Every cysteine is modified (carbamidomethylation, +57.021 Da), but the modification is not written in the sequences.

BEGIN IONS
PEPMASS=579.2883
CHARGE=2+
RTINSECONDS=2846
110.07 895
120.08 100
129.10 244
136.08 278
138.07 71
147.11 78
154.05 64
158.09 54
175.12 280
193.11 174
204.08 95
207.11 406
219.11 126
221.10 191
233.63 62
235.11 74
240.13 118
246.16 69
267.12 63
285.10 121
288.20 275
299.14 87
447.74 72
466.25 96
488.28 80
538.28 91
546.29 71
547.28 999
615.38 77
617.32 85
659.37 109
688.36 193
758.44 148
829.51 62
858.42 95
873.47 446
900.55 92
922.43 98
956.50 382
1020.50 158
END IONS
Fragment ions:
| m/z | ion |
|---|---|
| 110.07 | Imm-H |
| 158.09 | y1-NH3 |
| 175.12 | y1 |
| 221.10 | b2-CH4SO |
| 285.10 | b2 |
| 288.20 | y2 |
| 546.29 | y4 |
| 547.28 | parent-CH4SO++ |
| 659.37 | y5 |
| 758.44 | y6 |
| 873.47 | y7 |
| 956.50 | y8-CH4SO |
| 1020.50 | y8 |
Sequence: HM(ox)DVLEEIR 0.90
PTMs: oxidation on M2
Monoisotopic mass: 1156.5547 Da
Intensity explained: 57%
Backbone bonds with an ion: 7 of 8
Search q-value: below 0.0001
Precursor neutral mass: 1156.562 Da
Looks chimeric with: SFSM(ox)AELEAR [z=2] - b2 235.11, y2 246.16, y4 488.28, y5 617.32, y6 688.36, y8 922.43

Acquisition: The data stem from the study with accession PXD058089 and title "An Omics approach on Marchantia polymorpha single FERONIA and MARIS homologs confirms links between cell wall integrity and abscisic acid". Biological source: Marchantia polymorpha. The sample: run type: fraction series; material: thallus with rhizoids; pooled conditions: Tak-1, Tak-2, Mpfer-1, Mpmri-1; extract: strong cation exchange fractionation; fraction: SCX fraction 8. Digestion enzyme: trypsin. MS2 spectra: HCD, acquired on Q Exactive Plus.